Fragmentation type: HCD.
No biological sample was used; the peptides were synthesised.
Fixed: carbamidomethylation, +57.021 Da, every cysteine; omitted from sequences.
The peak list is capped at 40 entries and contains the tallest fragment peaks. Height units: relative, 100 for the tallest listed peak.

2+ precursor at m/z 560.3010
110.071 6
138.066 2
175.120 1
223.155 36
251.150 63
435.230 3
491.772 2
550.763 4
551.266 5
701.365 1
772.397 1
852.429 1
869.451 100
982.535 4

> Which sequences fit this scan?
HLPASYLYR [0.99]

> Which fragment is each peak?
175.120: y1, 701.365: y5, 772.397: y6, 869.451: y7, 435.230: y7 2+, 982.535: y8, 491.772: y8 2+, 251.150: b2, 852.429: y7-NH3, 223.155: a2, 110.071: imm H

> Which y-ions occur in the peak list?
y1, y5, y6, y7 and y8.

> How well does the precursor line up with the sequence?
Compared with the calculated m/z (560.3009), the error amounts to +0.2 ppm.

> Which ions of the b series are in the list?
b2.

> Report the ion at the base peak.
Ion: y7. m/z: 869.451. Corresponds to the last 7 residues (PASYLYR), charge 1+.